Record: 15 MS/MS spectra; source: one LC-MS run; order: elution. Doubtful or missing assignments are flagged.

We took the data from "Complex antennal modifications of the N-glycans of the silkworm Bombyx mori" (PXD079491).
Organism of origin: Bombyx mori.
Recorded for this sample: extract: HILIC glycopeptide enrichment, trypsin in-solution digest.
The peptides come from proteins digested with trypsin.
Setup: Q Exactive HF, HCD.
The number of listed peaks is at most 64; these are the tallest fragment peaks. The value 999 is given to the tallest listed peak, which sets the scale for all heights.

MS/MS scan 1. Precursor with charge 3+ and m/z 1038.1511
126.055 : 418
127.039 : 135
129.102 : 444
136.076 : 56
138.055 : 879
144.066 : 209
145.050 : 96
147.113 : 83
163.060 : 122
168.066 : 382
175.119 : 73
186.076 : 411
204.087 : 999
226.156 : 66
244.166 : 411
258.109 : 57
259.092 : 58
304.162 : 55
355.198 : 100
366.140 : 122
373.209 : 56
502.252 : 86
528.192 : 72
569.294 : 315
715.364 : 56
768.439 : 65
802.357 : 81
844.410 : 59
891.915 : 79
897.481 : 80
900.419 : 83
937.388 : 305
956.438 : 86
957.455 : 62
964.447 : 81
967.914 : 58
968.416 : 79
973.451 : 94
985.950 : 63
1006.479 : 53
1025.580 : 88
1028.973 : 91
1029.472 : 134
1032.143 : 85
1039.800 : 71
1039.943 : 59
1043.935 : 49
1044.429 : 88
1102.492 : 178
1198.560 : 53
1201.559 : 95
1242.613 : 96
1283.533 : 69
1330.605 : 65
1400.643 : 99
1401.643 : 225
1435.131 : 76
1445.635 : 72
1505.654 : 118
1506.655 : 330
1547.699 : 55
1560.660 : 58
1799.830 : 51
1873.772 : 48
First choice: KVQNQAVEKPAEN[Deamidated]DDDEVEEENVEEPK
ID confidence: 90%
Mods: deamidation on N13 | Error: +10.0 ppm | Share of listed intensity explained: 28%
Fragment matches:
- y1-18, 129.102
- y1, 147.113
- y2-18, 226.156
- y2, 244.166
- y3-18, 355.198
- y3, 373.209
- y4, 502.252
- internal PAEN[Deamidated]D, 528.192
- y6, 715.364
- b7, 768.439
- y7, 844.410
- b16^2+, 891.915
- b8, 897.481
- b17^2+, 956.438
- y8, 973.451
- b9, 1025.580
- p-18^3+, 1032.143
- y18^2+, 1044.429
- y9, 1102.492
- y10, 1201.559
- y11, 1330.605
- b25^2+, 1435.131
- y12, 1445.635
- y13, 1560.660

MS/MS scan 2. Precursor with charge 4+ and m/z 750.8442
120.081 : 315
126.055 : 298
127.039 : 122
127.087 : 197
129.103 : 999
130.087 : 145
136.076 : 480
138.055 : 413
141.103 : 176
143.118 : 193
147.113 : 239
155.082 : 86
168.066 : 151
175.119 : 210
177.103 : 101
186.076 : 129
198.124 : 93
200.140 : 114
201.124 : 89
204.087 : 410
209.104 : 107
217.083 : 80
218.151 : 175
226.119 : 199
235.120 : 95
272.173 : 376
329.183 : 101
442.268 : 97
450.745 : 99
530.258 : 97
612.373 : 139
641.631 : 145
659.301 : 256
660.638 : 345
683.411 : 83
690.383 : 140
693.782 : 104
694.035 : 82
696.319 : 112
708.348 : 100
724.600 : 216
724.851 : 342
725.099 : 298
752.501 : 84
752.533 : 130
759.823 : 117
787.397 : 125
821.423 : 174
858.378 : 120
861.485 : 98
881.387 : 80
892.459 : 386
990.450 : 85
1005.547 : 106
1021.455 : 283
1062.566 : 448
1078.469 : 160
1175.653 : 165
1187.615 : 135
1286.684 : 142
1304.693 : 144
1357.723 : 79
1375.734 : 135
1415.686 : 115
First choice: unassigned

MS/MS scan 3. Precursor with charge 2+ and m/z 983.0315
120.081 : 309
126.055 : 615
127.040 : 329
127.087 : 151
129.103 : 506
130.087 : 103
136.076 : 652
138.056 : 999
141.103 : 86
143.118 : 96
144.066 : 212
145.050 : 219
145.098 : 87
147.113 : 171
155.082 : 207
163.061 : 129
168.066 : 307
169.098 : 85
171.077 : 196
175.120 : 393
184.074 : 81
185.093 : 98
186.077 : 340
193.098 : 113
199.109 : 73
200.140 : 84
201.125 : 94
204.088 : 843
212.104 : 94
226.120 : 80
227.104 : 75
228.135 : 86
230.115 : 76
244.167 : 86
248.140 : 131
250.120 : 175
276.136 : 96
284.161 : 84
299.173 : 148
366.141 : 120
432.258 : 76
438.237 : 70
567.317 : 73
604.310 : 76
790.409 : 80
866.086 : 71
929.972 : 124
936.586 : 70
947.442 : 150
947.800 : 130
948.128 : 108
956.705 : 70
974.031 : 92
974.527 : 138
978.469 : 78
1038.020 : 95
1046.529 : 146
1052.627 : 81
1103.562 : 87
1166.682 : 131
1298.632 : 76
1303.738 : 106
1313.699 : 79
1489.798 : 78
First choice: [Carbamidomethyl]-AFTVDAHNTHTNIVLVR
ID confidence: 35%
Other contenders: something else [65%]
Fragment matches:
- F immonium, 120.081
- y1, 175.120
- a2, 248.140
- b2, 276.136
- p-18^2+, 974.031
- p-18^2+ M+1, 974.527
- y9, 1052.627
- y10, 1166.682
- y11, 1303.738
- y13, 1489.798

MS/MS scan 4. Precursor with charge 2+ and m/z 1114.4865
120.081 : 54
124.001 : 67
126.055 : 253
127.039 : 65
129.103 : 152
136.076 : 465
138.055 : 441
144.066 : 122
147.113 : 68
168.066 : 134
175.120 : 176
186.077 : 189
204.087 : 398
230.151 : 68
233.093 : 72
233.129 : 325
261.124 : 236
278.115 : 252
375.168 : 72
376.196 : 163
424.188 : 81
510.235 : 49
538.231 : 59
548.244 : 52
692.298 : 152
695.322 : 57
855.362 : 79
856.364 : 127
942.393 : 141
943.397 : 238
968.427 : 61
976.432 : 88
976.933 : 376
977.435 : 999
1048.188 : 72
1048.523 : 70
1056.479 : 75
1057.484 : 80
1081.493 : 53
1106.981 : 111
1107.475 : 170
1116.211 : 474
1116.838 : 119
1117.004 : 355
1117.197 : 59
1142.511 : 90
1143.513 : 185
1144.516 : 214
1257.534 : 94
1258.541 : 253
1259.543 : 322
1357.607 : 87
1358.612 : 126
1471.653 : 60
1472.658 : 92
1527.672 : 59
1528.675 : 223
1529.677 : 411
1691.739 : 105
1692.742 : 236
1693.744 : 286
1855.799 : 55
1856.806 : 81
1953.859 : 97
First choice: YNPYYGNVDSLSYGSGDSNR
ID confidence: 99%
Mods: none | Error: +5.9 ppm | Share of listed intensity explained: 17%
Fragment matches:
- Y immonium, 136.076
- y1, 175.120
- b2, 278.115
- b3, 375.168
- y3, 376.196
- a4, 510.235
- b4, 538.231
- y5, 548.244
- y7, 692.298
- y8, 855.362
- y9, 942.393
- y11, 1142.511
- y12, 1257.534
- y15, 1527.672

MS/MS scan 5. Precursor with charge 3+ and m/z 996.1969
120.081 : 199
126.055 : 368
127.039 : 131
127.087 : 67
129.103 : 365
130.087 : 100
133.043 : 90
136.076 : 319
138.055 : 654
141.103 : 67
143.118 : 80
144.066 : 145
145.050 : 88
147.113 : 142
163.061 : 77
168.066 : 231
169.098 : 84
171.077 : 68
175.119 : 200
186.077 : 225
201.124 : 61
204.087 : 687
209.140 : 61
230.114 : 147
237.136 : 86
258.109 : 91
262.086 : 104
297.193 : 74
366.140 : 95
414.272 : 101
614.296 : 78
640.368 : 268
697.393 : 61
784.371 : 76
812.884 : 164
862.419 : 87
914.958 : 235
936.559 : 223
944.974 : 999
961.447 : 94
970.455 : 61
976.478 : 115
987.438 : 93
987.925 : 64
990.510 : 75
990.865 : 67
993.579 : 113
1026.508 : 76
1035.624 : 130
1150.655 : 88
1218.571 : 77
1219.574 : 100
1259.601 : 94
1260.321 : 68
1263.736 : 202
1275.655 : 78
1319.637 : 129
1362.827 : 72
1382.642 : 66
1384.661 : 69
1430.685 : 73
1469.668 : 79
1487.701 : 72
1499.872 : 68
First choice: [Carbamidomethyl]-AENSSGKDEATIQVHVLDVPAKPEGPLK
ID confidence: 20%
Other contenders: AE[Carbamidomethyl]NSSGKDEATIQVHVLDVPAKPEGPLK [10%]; something else [70%]
Localization is not certain.
Fragment matches for the first candidate:
- y1-18, 129.103
- y1-17, 130.087
- y1, 147.113
- a2, 230.114
- b2, 258.109
- internal PAK, 297.193
- y4, 414.272
- y6, 640.368
- b15^2+, 812.884
- b16^2+, 862.419
- y9, 936.559
- b18^2+, 976.478
- p-17^3+, 990.510
- y10, 1035.624
- y11, 1150.655
- y12, 1263.736
- b14, 1487.701
- y14, 1499.872

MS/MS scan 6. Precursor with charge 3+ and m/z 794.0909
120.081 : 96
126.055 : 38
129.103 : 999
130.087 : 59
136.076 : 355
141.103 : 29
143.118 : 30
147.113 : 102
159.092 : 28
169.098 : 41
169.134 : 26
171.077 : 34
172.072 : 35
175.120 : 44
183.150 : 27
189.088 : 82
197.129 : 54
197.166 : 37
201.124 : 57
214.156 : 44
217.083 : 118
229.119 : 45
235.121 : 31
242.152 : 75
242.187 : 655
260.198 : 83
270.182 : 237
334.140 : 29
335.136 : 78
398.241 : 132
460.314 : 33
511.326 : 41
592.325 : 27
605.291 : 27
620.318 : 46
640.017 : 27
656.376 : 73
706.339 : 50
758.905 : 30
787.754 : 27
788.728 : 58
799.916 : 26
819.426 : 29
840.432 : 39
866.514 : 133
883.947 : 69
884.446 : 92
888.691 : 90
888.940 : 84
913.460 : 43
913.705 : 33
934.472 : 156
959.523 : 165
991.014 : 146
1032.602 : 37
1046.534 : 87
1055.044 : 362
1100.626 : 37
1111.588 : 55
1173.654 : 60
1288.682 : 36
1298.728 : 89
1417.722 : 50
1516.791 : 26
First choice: NGYQPQGSHLPTPHPIPEAIAR
ID confidence: 85%
Other contenders: something else [15%]
Mods: none | Error: +17.8 ppm | Share of listed intensity explained: 17%
Fragment matches:
- Y immonium, 136.076
- b2, 172.072
- y1, 175.120
- b3, 335.136
- y6, 656.376
- y8, 866.514
- y18^2+, 959.523
- y10, 1100.626
- y12, 1298.728

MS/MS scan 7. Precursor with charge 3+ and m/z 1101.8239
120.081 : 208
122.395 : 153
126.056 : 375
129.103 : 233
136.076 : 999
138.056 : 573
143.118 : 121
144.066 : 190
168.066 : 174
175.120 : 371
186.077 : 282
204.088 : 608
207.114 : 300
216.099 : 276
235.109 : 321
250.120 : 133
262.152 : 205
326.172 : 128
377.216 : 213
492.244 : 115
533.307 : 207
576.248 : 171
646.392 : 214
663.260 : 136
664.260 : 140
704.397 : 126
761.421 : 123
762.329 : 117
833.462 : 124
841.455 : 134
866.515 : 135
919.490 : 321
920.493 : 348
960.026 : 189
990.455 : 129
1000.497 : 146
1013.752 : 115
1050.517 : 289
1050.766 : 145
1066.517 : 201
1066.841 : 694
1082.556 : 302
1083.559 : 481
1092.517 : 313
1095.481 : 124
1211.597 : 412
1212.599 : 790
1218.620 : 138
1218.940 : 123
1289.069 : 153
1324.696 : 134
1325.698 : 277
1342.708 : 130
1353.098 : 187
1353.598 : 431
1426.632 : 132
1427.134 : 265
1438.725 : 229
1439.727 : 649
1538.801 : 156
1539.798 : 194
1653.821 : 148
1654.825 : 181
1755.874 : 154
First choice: YASQFGAGSSYAYFHDEDESTFHLVDTTR selected as M+2
ID confidence: 80%
Other contenders: YASQ[Deamidated]FGAGSSYAYFHDEDESTFHLVDTTR selected as M+1 [5%]
The extra dalton could be deamidation or an isotope peak.
Fragment matches for the first candidate:
- F immonium, 120.081
- Y immonium, 136.076
- y1, 175.120
- a2, 207.114
- internal AGS, 216.099
- b2, 235.109
- y3, 377.216
- y4, 492.244
- y6, 704.397
- y7, 841.455
- p-17^3+, 1095.481
- y22^2+, 1289.069
- y24^2+, 1353.098
- y24^2+ M+1, 1353.598
- y25^2+, 1426.632
- y25^2+ M+1, 1427.134

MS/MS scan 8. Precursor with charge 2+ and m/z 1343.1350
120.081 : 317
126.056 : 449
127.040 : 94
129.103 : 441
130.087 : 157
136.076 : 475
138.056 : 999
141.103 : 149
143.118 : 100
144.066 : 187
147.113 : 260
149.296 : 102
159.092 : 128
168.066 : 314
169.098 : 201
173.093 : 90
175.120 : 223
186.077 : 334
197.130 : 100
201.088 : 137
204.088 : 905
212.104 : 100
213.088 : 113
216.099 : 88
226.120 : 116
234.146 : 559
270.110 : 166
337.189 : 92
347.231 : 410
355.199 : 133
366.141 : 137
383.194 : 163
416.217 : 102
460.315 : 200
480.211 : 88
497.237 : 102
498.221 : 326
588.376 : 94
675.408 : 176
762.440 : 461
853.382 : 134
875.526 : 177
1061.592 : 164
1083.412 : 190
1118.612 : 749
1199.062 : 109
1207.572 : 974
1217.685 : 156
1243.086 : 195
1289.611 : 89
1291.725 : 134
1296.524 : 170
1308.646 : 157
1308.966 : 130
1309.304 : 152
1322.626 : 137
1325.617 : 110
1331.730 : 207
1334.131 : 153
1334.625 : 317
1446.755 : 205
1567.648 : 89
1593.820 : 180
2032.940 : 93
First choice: EAAPN[Deamidated]GIDC[Carbamidomethyl]YFDNVGGEISSQIISK
ID confidence: 85%
Other contenders: something else [15%]
Mods: deamidation on N5 and carbamidomethylation on C9 | Error: +10.4 ppm | Share of listed intensity explained: 59%
Fragment matches:
- F immonium, 120.081
- y1-18, 129.103
- y1-17, 130.087
- Y immonium, 136.076
- internal AP-28, 141.103
- y1, 147.113
- internal AP, 169.098
- a2, 173.093
- b2, 201.088
- internal PN[Deamidated], 213.088
- internal SQ, 216.099
- y2, 234.146
- internal PN[Deamidated]G, 270.110
- y3, 347.231
- internal PN[Deamidated]GI, 383.194
- internal ISSQ, 416.217
- y4, 460.315
- internal PN[Deamidated]GID, 498.221
- y5, 588.376
- y6, 675.408
- y7, 762.440
- y8, 875.526
- y10, 1061.592
- y11, 1118.612
- y22-17^2+, 1199.062
- y22^2+, 1207.572
- y12, 1217.685
- y23^2+, 1243.086
- y13, 1331.730
- p-18^2+, 1334.131
- p-17^2+, 1334.625
- y14, 1446.755
- b14, 1567.648
- y15, 1593.820

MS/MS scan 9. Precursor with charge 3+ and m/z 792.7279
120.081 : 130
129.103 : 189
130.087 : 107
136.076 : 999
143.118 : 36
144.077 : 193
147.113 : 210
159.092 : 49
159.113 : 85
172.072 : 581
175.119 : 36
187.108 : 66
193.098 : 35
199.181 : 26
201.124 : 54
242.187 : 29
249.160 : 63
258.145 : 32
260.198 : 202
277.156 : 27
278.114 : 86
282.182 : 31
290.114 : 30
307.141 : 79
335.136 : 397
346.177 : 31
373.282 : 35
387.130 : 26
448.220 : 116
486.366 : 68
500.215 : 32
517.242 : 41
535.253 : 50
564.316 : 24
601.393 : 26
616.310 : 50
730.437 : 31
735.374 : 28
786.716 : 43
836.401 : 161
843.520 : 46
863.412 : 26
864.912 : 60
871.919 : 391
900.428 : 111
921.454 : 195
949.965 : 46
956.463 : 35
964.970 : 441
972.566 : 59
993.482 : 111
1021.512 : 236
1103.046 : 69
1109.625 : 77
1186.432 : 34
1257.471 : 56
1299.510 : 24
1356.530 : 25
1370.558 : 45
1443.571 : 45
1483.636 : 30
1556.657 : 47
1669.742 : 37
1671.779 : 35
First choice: [Carbamidomethyl]-GGYLSVASDDNMHEIEDLIIK
ID confidence: 75%
Other contenders: something else [25%]
Fragment matches:
- y1-18, 129.103
- y1-17, 130.087
- Y immonium, 136.076
- a2, 144.077
- y1, 147.113
- internal SV-28, 159.113
- b2, 172.072
- internal SV, 187.108
- internal LS, 201.124
- y2-18, 242.187
- internal YL-28, 249.160
- internal SVA, 258.145
- y2, 260.198
- internal YL, 277.156
- a3, 307.141
- b3, 335.136
- y3, 373.282
- b4, 448.220
- y4, 486.366
- b5-18, 517.242
- b5, 535.253
- y5, 601.393
- b6-18, 616.310
- y6, 730.437
- y12^2+, 735.374
- p-18^3+, 786.716
- y14^2+, 836.401
- y7, 843.520
- y15-17^2+, 863.412
- y15^2+, 871.919
- y16^2+, 921.454
- y17-17^2+, 956.463
- y17^2+, 964.970
- y8, 972.566
- y18^2+, 1021.512
- y19^2+, 1103.046
- y9, 1109.625

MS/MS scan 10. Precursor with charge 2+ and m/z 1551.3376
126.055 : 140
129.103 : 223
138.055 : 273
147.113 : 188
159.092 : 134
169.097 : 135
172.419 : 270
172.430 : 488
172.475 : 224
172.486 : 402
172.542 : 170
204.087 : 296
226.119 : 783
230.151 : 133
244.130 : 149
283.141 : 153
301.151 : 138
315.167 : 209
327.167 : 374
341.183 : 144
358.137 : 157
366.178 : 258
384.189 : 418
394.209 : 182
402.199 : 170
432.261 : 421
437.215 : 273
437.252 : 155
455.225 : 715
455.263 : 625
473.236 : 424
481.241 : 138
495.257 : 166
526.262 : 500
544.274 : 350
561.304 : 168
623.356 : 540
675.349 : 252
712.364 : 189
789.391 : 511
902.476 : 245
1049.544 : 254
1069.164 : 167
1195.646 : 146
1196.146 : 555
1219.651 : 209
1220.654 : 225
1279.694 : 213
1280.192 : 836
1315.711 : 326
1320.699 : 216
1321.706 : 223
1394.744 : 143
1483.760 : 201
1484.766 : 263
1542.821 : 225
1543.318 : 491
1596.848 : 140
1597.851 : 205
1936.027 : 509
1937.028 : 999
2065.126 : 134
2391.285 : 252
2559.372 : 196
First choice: ATAASAAPAPQTKPEILYTGLFINNEWVK
ID confidence: 99%
Mods: none | Error: +12.0 ppm | Share of listed intensity explained: 68%
Fragment matches:
- y1-18, 129.103
- y1, 147.113
- W immonium, 159.092
- internal AP, 169.097
- b3-18, 226.119
- internal TK, 230.151
- b3, 244.130
- internal AASA, 301.151
- b4, 315.167
- internal PQT, 327.167
- internal NNE, 358.137
- b5-18, 384.189
- internal PAPQ, 394.209
- b5, 402.199
- y3, 432.261
- b6-18, 455.225
- internal PQTK, 455.263
- b6, 473.236
- internal PAPQT, 495.257
- b7-18, 526.262
- b7, 544.274
- y4, 561.304
- internal PAPQTK, 623.356
- y5, 675.349
- b9, 712.364
- y6, 789.391
- y7, 902.476
- y8, 1049.544
- y20^2+, 1195.646
- y10, 1219.651
- y10 M+1, 1220.654
- y22^2+, 1279.694
- y11, 1320.699
- y11 M+1, 1321.706
- y12, 1483.760
- y12 M+1, 1484.766
- p-17^2+, 1542.821
- p-17^2+ M+1, 1543.318
- y13, 1596.848
- y13 M+1, 1597.851
- y16, 1936.027
- y16 M+1, 1937.028

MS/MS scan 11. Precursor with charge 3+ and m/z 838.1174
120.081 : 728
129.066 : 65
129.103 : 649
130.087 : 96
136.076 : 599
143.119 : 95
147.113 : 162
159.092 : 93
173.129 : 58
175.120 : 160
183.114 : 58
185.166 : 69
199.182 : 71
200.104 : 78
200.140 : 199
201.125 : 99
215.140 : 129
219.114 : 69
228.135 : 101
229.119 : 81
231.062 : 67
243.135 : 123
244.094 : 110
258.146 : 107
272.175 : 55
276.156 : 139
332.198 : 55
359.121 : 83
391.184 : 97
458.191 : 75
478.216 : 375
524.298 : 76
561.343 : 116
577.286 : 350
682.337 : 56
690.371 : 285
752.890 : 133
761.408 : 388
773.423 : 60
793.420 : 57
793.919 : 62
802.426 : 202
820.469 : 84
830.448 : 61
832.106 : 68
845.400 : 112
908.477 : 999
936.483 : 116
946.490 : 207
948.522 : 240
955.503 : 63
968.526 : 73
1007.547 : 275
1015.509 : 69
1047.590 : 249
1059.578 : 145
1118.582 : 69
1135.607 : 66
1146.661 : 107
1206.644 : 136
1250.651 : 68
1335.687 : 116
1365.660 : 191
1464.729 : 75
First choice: AKTFLSTAQVVDDQVFAIVSDEK selected as M+1
ID confidence: 99%
Mods: none | Share of listed intensity explained: 73%
Fragment matches:
- F immonium, 120.081
- y1-18, 129.103
- y1-17, 130.087
- y1, 147.113
- internal LS-28, 173.129
- b2-17, 183.114
- internal AQ, 200.104
- b2, 200.140
- internal LS, 201.125
- internal FA, 219.114
- internal QV, 228.135
- internal DD, 231.062
- internal DQ, 244.094
- y2-18, 258.146
- y2, 276.156
- internal FAI, 332.198
- internal DDQ, 359.121
- y3, 391.184
- internal VDDQ, 458.191
- y4, 478.216
- b10^2+, 524.298
- b5, 561.343
- y5, 577.286
- y6, 690.371
- b14^2+, 752.890
- y7, 761.408
- b15-18^2+, 793.420
- b15-18^2+ M+1, 793.919
- b15^2+, 802.426
- b8, 820.469
- p-17^3+, 832.106
- y8, 908.477
- b9, 948.522
- y9, 1007.547
- b10, 1047.590
- b21^2+, 1118.582
- y10, 1135.607
- b11, 1146.661
- y12, 1365.660
- y13, 1464.729

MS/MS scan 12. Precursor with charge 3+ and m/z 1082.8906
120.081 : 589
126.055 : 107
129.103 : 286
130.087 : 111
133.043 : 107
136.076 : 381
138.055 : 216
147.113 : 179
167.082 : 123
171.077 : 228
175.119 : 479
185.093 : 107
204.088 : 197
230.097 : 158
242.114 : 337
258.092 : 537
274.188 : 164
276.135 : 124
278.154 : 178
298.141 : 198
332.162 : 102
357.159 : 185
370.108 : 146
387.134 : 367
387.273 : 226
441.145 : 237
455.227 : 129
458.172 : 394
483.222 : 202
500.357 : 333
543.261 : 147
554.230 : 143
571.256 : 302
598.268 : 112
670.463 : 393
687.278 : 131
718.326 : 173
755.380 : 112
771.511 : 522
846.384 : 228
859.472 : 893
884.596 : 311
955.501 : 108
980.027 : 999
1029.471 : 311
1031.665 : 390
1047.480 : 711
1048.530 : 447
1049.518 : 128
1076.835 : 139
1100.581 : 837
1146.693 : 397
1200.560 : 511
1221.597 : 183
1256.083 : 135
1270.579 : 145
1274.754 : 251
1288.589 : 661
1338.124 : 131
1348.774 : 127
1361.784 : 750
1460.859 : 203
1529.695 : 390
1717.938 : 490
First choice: GEIGM[Oxidation]TGQSGLP[Oxidation]GAP[Oxidation]GAPC[Carbamidomethyl]VSQDFLTGILLVR
ID confidence: 40%
Other contenders: something else [60%]
Fragment matches:
- F immonium, 120.081
- C(cam) immonium, 133.043
- internal P[Oxidation]G, 171.077
- y1, 175.119
- internal AP[Oxidation], 185.093
- internal PC[Carbamidomethyl]-28, 230.097
- internal P[Oxidation]GA, 242.114
- internal PC[Carbamidomethyl], 258.092
- y2, 274.188
- internal PC[Carbamidomethyl]V, 357.159
- y3, 387.273
- internal P[Oxidation]GAP[Oxidation]GA, 483.222
- y4, 500.357
- internal P[Oxidation]GAPC[Carbamidomethyl]V, 598.268
- y6, 670.463
- internal PC[Carbamidomethyl]VSQD, 687.278
- y7, 771.511
- y15^2+, 859.472
- y8, 884.596
- y18^2+, 980.027
- b11-18, 1029.471
- y9, 1031.665
- b11, 1047.480
- y21^2+, 1100.581
- y10, 1146.693
- b14-18, 1270.579
- y11, 1274.754
- b14, 1288.589
- y12, 1361.784
- y13, 1460.859
- b17, 1529.695
- y15, 1717.938

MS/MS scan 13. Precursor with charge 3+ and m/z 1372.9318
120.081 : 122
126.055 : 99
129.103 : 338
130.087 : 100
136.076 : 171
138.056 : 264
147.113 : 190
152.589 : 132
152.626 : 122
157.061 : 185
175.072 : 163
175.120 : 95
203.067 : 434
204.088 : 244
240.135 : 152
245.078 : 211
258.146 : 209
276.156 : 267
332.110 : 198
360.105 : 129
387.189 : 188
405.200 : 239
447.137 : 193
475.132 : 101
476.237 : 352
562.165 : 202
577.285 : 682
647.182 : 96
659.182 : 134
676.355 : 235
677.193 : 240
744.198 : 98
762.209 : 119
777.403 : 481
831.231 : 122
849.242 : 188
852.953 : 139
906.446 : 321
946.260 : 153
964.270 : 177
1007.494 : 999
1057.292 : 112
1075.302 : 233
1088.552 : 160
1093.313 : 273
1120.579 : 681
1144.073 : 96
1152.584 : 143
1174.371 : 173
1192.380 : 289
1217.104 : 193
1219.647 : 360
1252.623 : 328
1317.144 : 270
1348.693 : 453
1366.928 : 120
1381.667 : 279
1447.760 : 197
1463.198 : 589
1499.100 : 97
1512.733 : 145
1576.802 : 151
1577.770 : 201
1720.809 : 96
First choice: unknown

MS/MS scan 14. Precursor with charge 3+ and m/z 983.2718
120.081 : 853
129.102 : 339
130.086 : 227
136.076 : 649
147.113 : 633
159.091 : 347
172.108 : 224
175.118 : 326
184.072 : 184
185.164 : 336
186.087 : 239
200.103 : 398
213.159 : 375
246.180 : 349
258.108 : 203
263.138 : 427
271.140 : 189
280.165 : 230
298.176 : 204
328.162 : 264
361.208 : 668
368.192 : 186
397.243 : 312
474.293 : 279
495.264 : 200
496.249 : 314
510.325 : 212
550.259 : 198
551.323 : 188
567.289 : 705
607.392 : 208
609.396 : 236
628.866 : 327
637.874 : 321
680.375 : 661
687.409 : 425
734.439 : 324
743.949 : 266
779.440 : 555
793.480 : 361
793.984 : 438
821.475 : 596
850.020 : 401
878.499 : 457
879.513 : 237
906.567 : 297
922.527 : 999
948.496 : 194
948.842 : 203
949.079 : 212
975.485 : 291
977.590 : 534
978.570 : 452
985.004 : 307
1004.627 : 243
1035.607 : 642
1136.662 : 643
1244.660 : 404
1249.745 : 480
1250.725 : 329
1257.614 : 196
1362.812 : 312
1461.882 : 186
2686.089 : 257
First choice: [Carbamidomethyl]-AAAGPAAIVVVPSIVIVILTLTSFLLDVK
ID confidence: 50%
Other contenders: something else [50%]
Fragment matches:
- F immonium, 120.081
- y1-18, 129.102
- y1-17, 130.086
- y1, 147.113
- a2, 172.108
- internal IV-28, 185.164
- b2, 200.103
- internal IV, 213.159
- y2, 246.180
- b3, 271.140
- internal PSI-18, 280.165
- internal PSI, 298.176
- b4, 328.162
- y3, 361.208
- internal VPSI, 397.243
- y4, 474.293
- b6, 496.249
- internal PSIVI, 510.325
- b7, 567.289
- internal PSIVIV, 609.396
- b8, 680.375
- y6, 734.439
- b9, 779.440
- y7, 821.475
- b10, 878.499
- y8, 922.527
- b11, 977.590
- y9, 1035.607
- y10, 1136.662
- y11, 1249.745
- y12, 1362.812
- y13, 1461.882

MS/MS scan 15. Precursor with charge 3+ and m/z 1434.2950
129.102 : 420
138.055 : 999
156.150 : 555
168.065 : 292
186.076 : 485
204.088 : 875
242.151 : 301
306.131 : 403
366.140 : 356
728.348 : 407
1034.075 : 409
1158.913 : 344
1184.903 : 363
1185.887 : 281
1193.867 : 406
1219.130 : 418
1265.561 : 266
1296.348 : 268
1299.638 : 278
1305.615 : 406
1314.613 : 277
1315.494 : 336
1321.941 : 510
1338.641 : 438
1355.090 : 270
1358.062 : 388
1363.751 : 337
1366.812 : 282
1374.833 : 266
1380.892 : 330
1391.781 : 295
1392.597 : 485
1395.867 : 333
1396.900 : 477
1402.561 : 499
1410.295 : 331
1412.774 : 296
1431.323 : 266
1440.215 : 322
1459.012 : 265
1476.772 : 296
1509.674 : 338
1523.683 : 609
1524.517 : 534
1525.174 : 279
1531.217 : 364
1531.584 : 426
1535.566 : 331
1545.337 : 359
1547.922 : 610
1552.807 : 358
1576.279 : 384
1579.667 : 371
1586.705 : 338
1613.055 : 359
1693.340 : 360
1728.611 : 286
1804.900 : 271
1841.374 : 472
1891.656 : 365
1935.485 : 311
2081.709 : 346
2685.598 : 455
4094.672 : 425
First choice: ELDEQLTDDELDGLIQEIDTDGSGTVDFDEFM[Oxidation]EMMTGE selected as M+2
ID confidence: 25%
Other contenders: ELDEQLTDDELDGLIQEIDTDGSGTVDFDEFMEMM[Oxidation]TGE selected as M+2 [15%]; ELDEQLTDDELDGLIQEIDTDGSGTVDFDEFMEM[Oxidation]MTGE selected as M+2 [15%]; something else [45%]
Localization is not certain.
Fragment matches for the first candidate:
- y3, 306.131
- b6, 728.348
- b14, 1586.705
- b36, 4094.672